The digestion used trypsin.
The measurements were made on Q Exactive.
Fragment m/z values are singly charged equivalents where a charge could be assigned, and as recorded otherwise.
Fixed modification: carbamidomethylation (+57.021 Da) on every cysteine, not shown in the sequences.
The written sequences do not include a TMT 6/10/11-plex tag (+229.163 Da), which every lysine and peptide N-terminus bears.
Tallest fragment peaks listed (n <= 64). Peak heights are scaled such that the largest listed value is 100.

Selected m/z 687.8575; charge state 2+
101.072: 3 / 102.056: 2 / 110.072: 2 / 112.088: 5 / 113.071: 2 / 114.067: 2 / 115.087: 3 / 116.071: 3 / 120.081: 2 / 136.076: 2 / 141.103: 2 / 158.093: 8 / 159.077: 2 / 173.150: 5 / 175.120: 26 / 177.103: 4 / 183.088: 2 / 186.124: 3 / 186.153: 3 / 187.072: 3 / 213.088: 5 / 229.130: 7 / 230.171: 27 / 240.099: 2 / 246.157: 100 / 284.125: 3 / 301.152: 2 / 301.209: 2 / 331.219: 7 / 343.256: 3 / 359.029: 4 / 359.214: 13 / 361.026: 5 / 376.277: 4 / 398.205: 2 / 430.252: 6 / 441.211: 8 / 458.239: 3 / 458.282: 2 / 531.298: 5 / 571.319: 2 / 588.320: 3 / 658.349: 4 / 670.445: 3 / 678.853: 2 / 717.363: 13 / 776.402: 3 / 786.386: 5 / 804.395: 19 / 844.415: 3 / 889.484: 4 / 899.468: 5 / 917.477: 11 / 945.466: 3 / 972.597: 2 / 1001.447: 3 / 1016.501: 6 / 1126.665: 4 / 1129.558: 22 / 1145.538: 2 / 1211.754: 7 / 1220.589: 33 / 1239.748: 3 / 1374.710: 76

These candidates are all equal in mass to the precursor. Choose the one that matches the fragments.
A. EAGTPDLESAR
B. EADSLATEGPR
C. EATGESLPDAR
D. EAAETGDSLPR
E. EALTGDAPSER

Answer: C

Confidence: firm
Assigned peaks:
- immonium E, 102.056
- immonium R-NH3, 112.088
- y1-NH3+, 158.093
- internal-TG, 159.077
- y1+, 175.120
- internal-GE, 187.072
- internal-PD, 213.088
- y2-NH3+, 229.130
- intact tag, 230.171
- y2+, 246.157
- internal-PDA, 284.125
- a1+, 331.219
- b1+, 359.214
- b2+, 430.252
- y4-NH3+, 441.211
- y4+, 458.239
- b3+, 531.298
- y5+, 571.319
- b4+, 588.320
- y6+, 658.349
- precursor-H2O++, 678.853
- b5+, 717.363
- a6+, 776.402
- b6-H2O+, 786.386
- b6+, 804.395
- y8+, 844.415
- a7+, 889.484
- b7-H2O+, 899.468
- b7+, 917.477
- y9+, 945.466
- y10+, 1016.501
- b9+, 1129.558
- precursor+, 1374.710